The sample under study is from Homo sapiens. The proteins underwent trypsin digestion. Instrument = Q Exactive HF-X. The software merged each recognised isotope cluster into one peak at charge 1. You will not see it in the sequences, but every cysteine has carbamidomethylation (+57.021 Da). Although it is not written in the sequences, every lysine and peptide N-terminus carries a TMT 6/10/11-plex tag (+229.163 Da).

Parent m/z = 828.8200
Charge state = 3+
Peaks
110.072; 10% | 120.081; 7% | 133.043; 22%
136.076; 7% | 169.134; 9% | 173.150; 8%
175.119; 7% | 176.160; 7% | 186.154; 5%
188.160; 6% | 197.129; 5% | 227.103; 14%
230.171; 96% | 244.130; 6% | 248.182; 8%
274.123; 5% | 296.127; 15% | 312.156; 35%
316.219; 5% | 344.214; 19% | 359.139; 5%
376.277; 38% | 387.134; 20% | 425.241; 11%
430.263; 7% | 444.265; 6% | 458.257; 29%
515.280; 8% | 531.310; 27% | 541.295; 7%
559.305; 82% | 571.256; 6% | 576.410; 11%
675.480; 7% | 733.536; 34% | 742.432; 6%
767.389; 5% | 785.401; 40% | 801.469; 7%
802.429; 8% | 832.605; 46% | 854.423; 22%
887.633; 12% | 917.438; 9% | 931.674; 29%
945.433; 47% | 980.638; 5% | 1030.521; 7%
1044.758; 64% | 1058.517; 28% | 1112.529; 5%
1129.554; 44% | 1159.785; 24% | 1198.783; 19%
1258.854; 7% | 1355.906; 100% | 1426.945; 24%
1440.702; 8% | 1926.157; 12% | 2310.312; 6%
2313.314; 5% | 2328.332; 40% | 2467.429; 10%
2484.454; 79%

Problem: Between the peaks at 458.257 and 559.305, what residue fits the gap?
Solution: The spacing of 101.048 matches threonine (T), whose residue mass is 101.048.

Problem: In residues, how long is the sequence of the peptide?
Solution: Number of residues: 16.

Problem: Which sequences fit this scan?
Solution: NNTPECLAPVDLVVKK - 0.99

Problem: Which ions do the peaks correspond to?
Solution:
- imm C(cam), 133.043
- int. PV-CO, 169.134
- int. PV, 197.129
- int. PE, 227.103
- cleaved tag, 230.171
- int. CL, 274.123
- int. PVD, 312.156
- a1, 316.219
- b1, 344.214
- y1, 376.277
- int. PEC, 387.134
- int. PVDL, 425.241
- a2, 430.263
- b2, 458.257
- a3, 531.310
- b3-H2O, 541.295
- b3, 559.305
- int. PECLA, 571.256
- y2, 733.536
- b5-H2O, 767.389
- b5, 785.401
- y3, 832.605
- a6, 917.438
- y4, 931.674
- b6, 945.433
- a7, 1030.521
- y5, 1044.758
- b7, 1058.517
- b8-NH3, 1112.529
- b8, 1129.554
- y6, 1159.785
- y7, 1258.854
- y8, 1355.906
- y9, 1426.945
- b11, 1440.702
- y13, 1926.157
- precursor, 2484.454